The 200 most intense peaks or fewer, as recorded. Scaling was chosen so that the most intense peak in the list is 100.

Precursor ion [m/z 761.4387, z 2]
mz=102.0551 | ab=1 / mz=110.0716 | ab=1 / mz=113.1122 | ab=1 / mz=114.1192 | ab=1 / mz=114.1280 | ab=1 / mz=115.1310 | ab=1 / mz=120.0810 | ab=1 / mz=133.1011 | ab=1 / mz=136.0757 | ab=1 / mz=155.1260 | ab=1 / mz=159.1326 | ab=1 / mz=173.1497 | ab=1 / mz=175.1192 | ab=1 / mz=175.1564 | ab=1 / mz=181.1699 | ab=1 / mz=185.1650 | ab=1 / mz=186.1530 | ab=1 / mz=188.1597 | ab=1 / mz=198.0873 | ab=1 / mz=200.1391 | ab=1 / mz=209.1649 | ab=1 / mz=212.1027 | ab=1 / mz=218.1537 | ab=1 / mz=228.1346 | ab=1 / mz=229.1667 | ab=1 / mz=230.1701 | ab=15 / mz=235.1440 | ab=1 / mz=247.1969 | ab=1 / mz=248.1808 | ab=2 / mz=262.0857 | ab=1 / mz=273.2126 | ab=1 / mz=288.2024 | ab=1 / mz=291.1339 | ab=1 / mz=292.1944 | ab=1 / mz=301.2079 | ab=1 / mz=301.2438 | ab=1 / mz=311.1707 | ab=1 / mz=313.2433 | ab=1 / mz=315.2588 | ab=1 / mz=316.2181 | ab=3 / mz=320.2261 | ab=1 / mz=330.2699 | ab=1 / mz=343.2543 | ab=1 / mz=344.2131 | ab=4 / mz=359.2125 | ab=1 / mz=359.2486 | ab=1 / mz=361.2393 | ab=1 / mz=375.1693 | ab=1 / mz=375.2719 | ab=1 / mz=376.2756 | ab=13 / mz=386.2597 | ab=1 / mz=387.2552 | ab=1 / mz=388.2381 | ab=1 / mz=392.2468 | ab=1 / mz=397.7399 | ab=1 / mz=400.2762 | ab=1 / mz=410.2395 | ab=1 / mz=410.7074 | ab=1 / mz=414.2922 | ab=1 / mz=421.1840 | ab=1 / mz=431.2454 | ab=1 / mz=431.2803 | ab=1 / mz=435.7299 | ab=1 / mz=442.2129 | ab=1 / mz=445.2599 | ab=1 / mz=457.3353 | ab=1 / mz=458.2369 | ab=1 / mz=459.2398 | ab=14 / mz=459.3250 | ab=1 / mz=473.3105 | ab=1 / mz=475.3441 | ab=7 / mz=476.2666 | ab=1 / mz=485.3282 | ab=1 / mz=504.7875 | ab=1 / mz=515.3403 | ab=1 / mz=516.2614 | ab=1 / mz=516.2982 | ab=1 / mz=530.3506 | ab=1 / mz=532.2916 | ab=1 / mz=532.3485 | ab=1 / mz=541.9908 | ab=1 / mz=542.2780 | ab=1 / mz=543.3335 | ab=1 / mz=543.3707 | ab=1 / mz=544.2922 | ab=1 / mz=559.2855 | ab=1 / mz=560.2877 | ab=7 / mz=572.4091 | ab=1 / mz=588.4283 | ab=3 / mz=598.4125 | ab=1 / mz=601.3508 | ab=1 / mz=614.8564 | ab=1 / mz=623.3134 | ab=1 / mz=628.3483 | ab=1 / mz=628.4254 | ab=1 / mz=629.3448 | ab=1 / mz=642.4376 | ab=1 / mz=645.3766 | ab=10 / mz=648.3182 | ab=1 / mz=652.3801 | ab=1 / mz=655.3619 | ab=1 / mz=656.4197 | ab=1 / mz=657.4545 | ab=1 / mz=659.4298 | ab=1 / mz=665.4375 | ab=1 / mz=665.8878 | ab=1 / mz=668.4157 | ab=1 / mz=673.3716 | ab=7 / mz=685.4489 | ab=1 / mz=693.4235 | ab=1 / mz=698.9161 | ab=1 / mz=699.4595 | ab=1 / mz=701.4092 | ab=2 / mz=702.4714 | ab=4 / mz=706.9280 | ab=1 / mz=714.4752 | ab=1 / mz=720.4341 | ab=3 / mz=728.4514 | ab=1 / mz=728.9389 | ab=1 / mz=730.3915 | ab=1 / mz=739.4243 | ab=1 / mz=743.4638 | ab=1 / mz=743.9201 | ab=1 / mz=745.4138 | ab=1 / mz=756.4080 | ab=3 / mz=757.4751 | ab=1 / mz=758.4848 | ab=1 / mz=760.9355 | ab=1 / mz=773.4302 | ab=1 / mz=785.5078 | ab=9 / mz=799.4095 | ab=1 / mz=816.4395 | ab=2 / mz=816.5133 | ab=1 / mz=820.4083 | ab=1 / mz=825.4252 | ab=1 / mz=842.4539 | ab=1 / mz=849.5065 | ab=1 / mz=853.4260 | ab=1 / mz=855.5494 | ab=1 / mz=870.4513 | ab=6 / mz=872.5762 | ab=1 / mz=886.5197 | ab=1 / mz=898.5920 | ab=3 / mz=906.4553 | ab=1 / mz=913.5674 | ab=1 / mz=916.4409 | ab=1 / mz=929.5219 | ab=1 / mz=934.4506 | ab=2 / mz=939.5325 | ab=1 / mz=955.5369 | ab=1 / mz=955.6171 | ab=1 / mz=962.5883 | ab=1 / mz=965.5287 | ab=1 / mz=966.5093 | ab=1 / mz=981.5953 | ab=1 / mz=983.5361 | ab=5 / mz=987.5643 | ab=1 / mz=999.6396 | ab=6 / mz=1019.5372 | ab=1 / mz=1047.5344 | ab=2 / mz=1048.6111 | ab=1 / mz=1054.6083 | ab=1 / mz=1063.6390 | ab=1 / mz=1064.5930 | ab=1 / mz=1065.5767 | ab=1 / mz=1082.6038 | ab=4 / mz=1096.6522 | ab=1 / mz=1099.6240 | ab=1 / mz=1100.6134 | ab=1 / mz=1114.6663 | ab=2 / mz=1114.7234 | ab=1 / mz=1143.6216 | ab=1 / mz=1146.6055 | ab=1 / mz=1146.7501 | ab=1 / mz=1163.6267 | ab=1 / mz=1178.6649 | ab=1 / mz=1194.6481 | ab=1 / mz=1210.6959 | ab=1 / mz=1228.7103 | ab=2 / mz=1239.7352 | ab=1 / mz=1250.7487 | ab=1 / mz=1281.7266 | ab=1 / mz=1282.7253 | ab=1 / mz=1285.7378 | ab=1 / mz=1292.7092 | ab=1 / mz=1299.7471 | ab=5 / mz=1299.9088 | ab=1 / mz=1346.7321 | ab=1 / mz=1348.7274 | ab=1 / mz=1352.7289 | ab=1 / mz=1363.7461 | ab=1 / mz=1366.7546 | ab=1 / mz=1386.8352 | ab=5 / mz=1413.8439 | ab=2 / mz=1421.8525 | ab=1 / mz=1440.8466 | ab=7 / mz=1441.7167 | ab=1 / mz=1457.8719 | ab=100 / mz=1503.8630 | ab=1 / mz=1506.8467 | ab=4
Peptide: (tmt)-NDTIM(ox)NIVK(tmt)
Estimated probability: 99%
Lower-ranked matches: -
Bond coverage: 8 of 8; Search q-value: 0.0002; Protein: Ribitol-5-phosphate cytidylyltransferase 1 (tarI1, Q99WW8); Residues: 85-93; Organism: Staphylococcus aureus; Neutral mass: 1520.863 Da
Peak assignments:
230.1701  whole tag
459.2398  b2
376.2756  y1
645.3766  a4
785.5078  y5-CH4SO
673.3716  b4
560.2877  b3
475.3441  y2
870.4513  b6-CH4SO
999.6396  y7-CH4SO
983.5361  b7-CH4SO
1082.6038  b8-CH4SO
702.4714  y4
344.2131  b1
756.4080  b5-CH4SO
316.2181  a1
588.4283  y3
898.5920  y6-CH4SO
934.4506  b6
1114.6663  y8-CH4SO
1047.5344  b7
1146.6055  b8
532.2916  a3
849.5065  y5
820.4083  b5
1063.6390  y7
542.2780  b3-H2O
655.3619  b4-H2O
1019.5372  a7
685.4489  y4-NH3
962.5883  y6
1178.6649  y8
431.2454  a2
906.4553  a6
375.1693  int IM(ox)N
457.3353  y2-H2O
442.2129  b2-NH3
359.2486  y1-NH3
916.4409  b6-H2O

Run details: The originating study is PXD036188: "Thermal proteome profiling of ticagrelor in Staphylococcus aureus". The sample analysed here came from Staphylococcus aureus. Sample conditions: tmt mix: ticagrelor doses and temperatures (2D thermal proteome profiling). The proteins underwent trypsin digestion. The mass spectrometer was Q Exactive.